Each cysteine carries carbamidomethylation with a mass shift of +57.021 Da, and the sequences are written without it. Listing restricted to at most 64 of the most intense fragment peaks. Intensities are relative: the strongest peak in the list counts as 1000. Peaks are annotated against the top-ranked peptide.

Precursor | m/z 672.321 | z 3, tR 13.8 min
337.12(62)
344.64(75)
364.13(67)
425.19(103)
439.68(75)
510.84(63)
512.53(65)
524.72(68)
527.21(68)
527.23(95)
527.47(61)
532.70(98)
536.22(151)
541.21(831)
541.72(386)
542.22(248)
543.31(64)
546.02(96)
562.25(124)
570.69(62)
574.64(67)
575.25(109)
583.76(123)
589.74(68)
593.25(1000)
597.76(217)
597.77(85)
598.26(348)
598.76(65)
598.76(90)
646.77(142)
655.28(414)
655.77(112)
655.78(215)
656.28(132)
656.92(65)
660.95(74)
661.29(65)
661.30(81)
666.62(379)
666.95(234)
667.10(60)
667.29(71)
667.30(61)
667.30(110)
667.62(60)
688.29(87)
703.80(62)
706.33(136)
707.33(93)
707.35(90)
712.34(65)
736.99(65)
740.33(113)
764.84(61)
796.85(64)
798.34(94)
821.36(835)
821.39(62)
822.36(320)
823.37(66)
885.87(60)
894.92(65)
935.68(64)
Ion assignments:
mz,ion
364.13,y3
536.22,y5
593.25,y6
706.33,y7
821.36,y8
524.72,y10^2
425.19,b4
562.25,b5
541.21,b10^2
598.26,b11^2
655.28,b12^2
740.33,b14^2
575.25,y6-H2O
688.29,y7-H2O
646.77,b12-NH3^2 or b12-H2O^2
666.62,precursor-H2O^3
ID: TSVHHYAGNNIDLGTACGK
Probability: 0.99
Theoretical neutral mass: 2013.9327 Da | Explained intensity: 51% | Cleavages seen: 9 of 18 | Measured neutral mass: 2013.941 Da | Residues the ladder does not order: T1-H4, Y6-N9, T15-A16, C17-K19

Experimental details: Organism: Euglena gracilis. Recorded for this sample: strain: NIES-48; material: cells; treatment: anaerobic (sealed, dark, no shaking, 2 days); medium: nitrogen-free modified Cramer-Myers medium pH 3.5; extract: K-epsilon-GG ubiquitin remnant peptide enrichment; method: timsTOF HT, 60 min gradient, DDA. Proteolysis: trypsin. Expect fragment mass errors of up to 0.5 m/z.